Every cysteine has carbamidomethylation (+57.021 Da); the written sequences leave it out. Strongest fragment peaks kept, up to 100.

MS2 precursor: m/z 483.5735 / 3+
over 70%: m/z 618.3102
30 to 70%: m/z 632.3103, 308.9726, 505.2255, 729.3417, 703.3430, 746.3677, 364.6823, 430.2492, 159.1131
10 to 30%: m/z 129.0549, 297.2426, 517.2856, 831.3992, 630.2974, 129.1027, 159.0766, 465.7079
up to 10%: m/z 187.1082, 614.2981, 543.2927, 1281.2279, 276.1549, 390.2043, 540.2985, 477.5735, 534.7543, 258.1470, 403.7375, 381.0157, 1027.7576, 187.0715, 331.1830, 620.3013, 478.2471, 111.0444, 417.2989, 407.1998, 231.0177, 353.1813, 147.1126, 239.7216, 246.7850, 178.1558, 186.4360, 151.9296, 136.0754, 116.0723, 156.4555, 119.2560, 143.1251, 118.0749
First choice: KAMVSN(+0.98)AQLDNEK (prob. 0.99)
Mods: deamidation on N6 | Formula: C59H101N17O23S | Share of listed intensity explained: 69% | Precursor neutral mass: 1447.699 Da | Order not fixed by the main ion series: K1-M3
Explained peaks:
| m/z | ion |
|---|---|
| 147.11 | y1 |
| 276.15 | y2 |
| 390.20 | y3 |
| 505.23 | y4 |
| 618.31 | y5 |
| 746.37 | y6 |
| 331.18 | b3 |
| 430.25 | b4 |
| 517.29 | b5 |
| 632.31 | b6 |
| 703.34 | b7 |
| 831.40 | b8 |
| 129.10 | y1-H2O |
| 258.15 | y2-H2O |
| 729.34 | y6-NH3 |
| 364.68 | y6-H2O^2 |
| 614.30 | b6-H2O |
| 407.20 | b8-H2O^2 |
| 477.57 | precursor-H2O^3 |
| 159.08 | internal-N(+0.98)A-CO |
| 159.11 | internal-VS-CO |
| 187.07 | internal-N(+0.98)A |
| 187.11 | internal-VS |

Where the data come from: Biological source: Homo sapiens. Protease for the digest: trypsin. The fragments were produced by HCD.